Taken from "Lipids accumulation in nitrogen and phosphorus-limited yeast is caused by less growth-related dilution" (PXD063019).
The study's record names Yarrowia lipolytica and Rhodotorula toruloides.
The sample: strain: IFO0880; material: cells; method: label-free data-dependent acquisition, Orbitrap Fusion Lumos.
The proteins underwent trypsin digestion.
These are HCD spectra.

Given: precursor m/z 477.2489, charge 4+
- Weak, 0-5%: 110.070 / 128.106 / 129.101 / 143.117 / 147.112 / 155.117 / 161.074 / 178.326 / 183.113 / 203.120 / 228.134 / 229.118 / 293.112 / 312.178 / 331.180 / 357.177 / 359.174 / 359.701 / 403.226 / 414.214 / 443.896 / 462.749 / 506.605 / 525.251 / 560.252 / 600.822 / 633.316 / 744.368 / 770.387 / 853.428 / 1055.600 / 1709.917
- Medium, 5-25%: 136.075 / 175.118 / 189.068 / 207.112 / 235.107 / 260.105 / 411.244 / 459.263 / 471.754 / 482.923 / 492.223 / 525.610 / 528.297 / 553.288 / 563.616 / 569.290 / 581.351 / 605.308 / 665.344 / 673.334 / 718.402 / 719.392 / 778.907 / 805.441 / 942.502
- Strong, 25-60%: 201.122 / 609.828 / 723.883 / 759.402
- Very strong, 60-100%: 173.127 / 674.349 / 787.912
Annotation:
175.118,y1 +R
312.178,y2 +H
411.244,y3 +V
581.351,y5 +GI
805.441,y7 +SH
403.226,y7(2+)
942.502,y8 +H
471.754,y8(2+)
528.297,y9(2+) +L
609.828,y10(2+) +Y
674.349,y11(2+) +E
723.883,y12(2+) +V
482.923,y12(3+)
759.402,y13(2+) +A
506.605,y13(3+)
787.912,y14(2+) +G
525.610,y14(3+)
853.428,y15(2+) +M
569.290,y15(3+)
201.122,b2 +TV
462.749,y8-H2O(2+)
600.822,y10-H2O(2+)
665.344,y11-H2O(2+)
778.907,y14-H2O(2+)
183.113,b2-H2O
173.127,a2
161.074,MG-CO internal
189.068,MG internal
228.134,GAV internal
229.118,VE internal
260.105,MGA internal
293.112,EY internal
357.177,GAVE internal
359.174,VMGA internal
414.214,YLH internal
110.070,imm(H)
136.075,imm(Y)
Likeliest peptide: TVMGAVEYLHSHGIVHR
Match probability: 99%
Not ruled out: none close
Modifications: none
Chemical formula: C84H132N26O23S
Mass error: -0.8 ppm
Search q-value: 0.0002
Observed mass: 1904.966 Da
Stretches of unproven order: T1-V2, S11-H12, G13-I14